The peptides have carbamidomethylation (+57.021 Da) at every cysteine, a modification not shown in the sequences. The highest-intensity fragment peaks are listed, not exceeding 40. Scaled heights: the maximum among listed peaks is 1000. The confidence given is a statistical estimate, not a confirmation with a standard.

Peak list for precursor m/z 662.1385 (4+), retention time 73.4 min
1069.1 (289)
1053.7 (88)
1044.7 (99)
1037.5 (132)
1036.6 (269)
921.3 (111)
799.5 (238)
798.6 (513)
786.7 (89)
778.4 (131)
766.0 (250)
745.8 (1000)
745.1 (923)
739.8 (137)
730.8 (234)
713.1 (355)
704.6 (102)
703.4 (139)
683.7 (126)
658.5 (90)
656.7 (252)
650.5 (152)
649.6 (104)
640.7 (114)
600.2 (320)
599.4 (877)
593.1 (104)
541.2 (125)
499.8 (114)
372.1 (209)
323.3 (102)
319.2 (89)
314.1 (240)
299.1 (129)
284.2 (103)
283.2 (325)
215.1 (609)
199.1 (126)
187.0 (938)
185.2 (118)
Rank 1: TIVVPPKAPIVAFDPADKSILTPGAK (confidence 90%)
Modifications: none
Mass error: +1.7 ppm
Explained intensity: 52%
Stretches of unproven order: T1-I2, P6-V11, P15-K18, S19-T22, P23-K26
Labelled peaks:
187.0  a2+
215.1  b2+
314.1  b3+
372.1  y4+
599.4  y12++
656.7  y13++
658.5  b13-H2O++
713.1  y21+++
730.8  y14++
745.1  y22+++
766.0  y15++
778.4  a8+ or y23+++
786.7  y8+
1069.1  y21++

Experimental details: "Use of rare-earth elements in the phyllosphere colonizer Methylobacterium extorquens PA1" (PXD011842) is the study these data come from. The sample material stems from Methylorubrum extorquens PA1. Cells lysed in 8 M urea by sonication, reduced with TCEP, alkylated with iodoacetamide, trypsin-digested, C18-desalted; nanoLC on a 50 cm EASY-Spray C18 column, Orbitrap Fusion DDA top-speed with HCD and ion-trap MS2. Conditions of this sample: strain: PA1; material: bacterial cells; setting: in planta (Arabidopsis thaliana phyllosphere). Cleaved with trypsin. Setup: Orbitrap Fusion, HCD. Fragment masses are of low resolution, good to about 0.5 m/z.